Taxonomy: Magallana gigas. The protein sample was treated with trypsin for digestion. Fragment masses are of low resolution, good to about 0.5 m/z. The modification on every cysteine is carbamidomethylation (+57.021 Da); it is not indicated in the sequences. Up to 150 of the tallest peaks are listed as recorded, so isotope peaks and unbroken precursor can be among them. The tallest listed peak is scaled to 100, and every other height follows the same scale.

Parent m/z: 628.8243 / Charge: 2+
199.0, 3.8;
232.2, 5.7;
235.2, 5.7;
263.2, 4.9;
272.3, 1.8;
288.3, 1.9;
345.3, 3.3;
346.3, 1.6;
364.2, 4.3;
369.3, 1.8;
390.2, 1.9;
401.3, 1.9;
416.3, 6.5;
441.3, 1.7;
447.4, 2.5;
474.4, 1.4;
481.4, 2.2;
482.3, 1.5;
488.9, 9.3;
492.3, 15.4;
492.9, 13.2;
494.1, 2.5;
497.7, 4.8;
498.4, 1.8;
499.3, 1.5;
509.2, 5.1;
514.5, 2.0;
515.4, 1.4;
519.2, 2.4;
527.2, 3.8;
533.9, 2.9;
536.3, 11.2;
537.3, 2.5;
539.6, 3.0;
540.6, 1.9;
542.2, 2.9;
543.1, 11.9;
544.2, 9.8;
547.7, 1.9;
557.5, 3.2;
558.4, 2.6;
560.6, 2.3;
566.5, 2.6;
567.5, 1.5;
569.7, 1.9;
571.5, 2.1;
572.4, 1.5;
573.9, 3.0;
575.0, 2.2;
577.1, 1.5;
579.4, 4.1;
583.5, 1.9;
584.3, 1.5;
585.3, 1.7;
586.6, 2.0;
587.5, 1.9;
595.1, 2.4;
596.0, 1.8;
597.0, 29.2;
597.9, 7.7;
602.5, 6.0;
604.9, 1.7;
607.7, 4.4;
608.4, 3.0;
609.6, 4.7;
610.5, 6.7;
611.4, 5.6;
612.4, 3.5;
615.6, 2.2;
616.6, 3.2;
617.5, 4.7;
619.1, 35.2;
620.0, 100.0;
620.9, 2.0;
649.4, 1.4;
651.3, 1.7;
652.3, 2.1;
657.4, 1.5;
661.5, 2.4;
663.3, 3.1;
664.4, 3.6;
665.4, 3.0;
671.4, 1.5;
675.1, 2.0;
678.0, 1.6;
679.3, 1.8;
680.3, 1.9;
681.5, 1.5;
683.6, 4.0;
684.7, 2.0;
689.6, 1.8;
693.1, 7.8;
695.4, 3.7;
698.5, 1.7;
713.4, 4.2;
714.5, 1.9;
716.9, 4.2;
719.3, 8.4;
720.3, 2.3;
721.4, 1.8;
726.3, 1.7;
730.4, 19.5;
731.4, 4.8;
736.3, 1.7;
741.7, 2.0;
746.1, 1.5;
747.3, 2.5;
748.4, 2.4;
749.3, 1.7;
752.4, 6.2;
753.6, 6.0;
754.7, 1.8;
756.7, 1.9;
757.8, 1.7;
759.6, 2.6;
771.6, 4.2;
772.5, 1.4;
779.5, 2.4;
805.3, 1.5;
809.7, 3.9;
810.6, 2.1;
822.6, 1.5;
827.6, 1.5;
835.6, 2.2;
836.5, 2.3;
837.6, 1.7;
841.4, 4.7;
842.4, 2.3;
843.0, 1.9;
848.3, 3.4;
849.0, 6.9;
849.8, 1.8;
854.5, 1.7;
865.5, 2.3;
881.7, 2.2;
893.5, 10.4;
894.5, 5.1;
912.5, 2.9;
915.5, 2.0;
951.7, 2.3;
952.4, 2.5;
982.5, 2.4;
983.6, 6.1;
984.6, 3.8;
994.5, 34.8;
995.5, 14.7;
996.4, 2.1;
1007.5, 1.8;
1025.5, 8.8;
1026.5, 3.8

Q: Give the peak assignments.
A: 232.2 y2 +GR, 345.3 y3 +L, 416.3 y4 +A, 730.4 y6 +WQ, 893.5 y7 +Y, 994.5 y8 +T, 263.2 b2 +VY, 364.2 b3 +T, 527.2 b4 +Y, 841.4 b6 +WQ, 912.5 b7 +A, 1025.5 b8 +L, 488.9 y8-H2O^2, 509.2 b4-H2O, 695.4 b5-H2O, 235.2 a2, 620.0 parent-H2O^2, 731.4 y6+i, 842.4 b6+i, 995.5 y8+i, 1026.5 b8+i

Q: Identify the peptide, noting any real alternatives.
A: VYTYWQALGR 99%

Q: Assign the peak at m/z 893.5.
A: Assignment for m/z 893.5: y7, i.e. the last 7 residues (YWQALGR), charge 1+.